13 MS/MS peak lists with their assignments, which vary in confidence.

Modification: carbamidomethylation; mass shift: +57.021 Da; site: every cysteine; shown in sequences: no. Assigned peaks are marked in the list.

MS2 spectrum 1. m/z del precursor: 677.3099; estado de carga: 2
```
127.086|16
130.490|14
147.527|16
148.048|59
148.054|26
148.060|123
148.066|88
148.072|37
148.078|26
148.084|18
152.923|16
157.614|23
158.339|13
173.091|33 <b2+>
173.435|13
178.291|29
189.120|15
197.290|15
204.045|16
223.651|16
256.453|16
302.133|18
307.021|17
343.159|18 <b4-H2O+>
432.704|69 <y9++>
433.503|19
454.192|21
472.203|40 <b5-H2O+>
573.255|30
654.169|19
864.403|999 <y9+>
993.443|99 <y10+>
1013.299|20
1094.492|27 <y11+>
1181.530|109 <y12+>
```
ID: ATSTEPSNSASSSK
Estimated confidence: fairly confident
Also possible: none close

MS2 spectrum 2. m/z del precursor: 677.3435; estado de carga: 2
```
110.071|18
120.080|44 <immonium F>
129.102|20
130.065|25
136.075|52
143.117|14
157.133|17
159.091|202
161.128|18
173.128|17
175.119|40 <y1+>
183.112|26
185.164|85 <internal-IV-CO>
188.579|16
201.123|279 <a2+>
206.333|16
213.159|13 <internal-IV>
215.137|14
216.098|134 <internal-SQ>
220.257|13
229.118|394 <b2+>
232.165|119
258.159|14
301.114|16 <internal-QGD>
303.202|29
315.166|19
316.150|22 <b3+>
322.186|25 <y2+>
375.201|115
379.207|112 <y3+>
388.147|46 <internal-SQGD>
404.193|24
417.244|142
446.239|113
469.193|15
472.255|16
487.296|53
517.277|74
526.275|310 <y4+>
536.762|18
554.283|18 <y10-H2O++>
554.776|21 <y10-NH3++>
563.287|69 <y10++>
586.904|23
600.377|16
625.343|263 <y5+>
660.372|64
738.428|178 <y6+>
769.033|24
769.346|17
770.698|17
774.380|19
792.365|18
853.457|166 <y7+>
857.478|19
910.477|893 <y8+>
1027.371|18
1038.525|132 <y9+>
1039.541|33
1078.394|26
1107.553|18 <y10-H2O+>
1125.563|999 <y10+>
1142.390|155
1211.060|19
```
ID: VESQGDIVFGFR
Estimated confidence: confident
Also possible: none close

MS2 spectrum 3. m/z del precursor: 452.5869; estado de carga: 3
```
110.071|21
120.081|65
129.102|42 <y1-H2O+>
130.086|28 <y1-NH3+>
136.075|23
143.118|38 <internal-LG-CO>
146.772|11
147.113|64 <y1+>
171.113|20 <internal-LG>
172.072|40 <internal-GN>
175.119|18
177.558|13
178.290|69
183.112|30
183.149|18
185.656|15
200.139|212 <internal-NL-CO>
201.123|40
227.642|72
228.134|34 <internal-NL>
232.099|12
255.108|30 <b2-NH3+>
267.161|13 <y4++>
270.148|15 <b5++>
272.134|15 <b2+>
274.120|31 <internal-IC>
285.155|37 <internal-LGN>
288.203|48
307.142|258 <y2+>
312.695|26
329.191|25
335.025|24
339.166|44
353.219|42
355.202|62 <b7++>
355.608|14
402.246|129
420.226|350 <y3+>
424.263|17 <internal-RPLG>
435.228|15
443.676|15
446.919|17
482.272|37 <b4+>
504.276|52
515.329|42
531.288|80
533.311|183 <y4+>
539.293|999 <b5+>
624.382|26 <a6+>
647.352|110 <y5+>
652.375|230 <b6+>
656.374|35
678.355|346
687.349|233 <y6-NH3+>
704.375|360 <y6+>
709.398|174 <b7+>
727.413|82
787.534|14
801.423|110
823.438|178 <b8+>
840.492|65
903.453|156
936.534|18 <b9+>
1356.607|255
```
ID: DRPLGLGNLICK
Estimated confidence: confident
Also possible: none close

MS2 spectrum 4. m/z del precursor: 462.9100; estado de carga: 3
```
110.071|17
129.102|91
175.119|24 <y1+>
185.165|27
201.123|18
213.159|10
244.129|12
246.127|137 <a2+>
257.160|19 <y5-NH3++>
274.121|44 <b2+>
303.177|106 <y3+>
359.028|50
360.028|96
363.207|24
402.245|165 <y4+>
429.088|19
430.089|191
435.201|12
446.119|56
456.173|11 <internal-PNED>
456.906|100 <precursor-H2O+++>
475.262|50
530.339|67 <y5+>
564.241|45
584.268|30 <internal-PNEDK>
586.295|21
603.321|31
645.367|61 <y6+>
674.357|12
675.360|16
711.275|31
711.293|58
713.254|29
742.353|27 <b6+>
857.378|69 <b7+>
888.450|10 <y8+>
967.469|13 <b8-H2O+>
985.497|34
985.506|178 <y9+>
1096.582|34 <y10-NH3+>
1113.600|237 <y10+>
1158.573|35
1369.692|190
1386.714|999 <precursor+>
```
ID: CIKPNEDKVAGR
Estimated confidence: confident
Also possible: none close

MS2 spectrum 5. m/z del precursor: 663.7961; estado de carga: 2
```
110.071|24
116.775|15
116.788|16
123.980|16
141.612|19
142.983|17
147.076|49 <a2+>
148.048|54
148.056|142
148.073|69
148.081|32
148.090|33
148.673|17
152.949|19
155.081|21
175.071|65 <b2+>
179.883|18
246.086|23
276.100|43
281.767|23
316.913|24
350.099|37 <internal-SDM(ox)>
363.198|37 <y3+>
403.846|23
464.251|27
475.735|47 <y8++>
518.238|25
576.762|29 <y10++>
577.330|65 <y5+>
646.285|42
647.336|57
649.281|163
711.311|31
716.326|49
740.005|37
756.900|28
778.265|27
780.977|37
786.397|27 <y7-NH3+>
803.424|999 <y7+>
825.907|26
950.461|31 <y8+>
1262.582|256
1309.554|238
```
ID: SSSDM(ox)PETITSR
Estimated confidence: fairly confident
Also possible: none close

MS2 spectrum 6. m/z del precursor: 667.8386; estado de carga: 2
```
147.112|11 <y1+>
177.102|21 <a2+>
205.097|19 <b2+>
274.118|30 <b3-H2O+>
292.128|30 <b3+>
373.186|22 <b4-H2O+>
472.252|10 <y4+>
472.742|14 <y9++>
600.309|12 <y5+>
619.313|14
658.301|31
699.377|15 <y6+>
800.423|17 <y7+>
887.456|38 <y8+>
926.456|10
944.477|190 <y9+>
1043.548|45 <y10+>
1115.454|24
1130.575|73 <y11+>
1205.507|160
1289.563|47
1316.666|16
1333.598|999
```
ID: GFSVGSTVQSHTK
Estimated confidence: confident
Also possible: none close

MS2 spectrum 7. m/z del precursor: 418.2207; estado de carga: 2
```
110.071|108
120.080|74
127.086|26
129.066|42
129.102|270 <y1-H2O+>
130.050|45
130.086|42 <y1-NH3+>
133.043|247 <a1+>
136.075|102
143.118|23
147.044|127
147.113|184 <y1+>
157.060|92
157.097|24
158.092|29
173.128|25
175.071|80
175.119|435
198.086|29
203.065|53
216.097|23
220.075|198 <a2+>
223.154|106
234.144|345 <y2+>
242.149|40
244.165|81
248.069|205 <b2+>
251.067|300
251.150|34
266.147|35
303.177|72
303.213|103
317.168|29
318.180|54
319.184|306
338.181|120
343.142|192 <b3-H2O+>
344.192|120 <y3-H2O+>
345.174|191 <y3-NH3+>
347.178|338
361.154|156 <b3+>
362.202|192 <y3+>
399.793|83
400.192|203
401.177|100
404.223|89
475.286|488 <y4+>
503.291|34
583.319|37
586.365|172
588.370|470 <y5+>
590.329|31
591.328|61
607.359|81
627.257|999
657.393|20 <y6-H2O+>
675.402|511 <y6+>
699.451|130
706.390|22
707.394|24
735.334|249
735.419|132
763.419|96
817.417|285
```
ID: CSLLQSK
Estimated confidence: confident
Also possible: none close

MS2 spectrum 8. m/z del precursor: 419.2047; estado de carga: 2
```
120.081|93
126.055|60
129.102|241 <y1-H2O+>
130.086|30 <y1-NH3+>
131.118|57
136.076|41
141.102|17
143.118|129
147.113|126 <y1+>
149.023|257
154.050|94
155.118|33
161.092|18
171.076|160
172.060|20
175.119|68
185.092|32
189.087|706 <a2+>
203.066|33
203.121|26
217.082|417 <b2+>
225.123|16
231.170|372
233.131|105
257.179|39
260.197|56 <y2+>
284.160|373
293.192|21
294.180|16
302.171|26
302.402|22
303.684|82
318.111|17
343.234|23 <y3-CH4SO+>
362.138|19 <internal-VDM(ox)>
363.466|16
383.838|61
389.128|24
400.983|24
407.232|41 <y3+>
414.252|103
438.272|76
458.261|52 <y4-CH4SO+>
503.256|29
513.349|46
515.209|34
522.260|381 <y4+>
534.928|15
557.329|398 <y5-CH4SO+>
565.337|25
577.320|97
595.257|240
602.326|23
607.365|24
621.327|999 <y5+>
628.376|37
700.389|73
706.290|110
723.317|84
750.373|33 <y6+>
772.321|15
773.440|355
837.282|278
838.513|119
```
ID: SEVDM(ox)LK
Estimated confidence: fairly confident
Also possible: none close

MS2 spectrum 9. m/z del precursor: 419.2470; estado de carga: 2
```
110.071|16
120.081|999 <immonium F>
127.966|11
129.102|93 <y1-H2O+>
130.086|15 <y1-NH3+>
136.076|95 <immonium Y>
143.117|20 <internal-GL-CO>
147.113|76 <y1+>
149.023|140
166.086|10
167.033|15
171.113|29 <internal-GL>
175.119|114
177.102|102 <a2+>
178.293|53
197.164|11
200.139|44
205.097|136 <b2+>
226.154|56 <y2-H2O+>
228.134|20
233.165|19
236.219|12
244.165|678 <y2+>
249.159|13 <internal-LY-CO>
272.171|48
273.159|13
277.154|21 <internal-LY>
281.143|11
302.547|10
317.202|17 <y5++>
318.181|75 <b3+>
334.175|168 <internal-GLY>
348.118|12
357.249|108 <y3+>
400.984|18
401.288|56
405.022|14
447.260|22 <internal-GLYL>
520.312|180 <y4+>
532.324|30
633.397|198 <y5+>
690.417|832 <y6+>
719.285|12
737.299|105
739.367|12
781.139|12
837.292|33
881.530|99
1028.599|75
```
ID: FGLYLPK
Estimated confidence: fairly confident
Also possible: none close

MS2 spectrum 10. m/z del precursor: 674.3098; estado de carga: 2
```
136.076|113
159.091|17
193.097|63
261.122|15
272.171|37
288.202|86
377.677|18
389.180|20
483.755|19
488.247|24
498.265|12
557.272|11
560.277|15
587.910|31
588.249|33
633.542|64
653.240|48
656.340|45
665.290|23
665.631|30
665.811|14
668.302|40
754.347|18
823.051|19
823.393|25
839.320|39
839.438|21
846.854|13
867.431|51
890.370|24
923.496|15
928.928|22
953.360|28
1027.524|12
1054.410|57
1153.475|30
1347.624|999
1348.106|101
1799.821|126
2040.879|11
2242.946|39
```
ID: no peptide assigned

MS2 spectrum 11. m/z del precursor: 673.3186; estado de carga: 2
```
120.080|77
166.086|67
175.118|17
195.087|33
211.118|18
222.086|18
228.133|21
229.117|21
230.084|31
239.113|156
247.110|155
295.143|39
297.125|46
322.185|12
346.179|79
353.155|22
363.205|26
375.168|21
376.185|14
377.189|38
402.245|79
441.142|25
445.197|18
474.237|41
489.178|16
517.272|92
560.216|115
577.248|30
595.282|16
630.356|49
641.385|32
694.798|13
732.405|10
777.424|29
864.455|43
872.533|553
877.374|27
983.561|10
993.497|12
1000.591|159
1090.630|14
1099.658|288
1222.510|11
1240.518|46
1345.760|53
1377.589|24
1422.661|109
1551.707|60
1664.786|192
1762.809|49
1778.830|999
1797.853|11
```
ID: unknown

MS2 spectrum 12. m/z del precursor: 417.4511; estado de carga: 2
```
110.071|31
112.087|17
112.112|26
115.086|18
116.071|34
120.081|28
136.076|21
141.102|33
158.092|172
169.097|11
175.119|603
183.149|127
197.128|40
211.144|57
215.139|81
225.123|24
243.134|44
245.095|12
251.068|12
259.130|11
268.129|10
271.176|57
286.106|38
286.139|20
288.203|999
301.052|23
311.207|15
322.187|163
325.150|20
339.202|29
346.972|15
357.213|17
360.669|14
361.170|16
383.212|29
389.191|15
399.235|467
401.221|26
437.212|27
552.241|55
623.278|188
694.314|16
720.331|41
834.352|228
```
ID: no peptide assigned

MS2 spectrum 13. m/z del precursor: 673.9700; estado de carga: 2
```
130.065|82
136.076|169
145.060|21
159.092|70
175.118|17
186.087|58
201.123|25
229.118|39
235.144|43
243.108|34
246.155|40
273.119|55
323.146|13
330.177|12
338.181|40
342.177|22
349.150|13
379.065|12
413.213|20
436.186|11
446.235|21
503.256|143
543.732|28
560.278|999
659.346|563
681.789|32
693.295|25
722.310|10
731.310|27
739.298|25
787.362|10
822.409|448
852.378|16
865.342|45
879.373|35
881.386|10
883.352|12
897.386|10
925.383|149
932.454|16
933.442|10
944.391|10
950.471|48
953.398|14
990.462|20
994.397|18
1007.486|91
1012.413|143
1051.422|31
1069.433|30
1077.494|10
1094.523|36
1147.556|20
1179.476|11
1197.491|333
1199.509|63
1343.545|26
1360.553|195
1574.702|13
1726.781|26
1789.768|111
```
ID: not identified

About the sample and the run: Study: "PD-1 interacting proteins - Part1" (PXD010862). The sample under study is from Mus musculus. Protease used: trypsin. MS instrument: Orbitrap Fusion Lumos. Charge deconvolution was applied to those fragments whose charge was readable.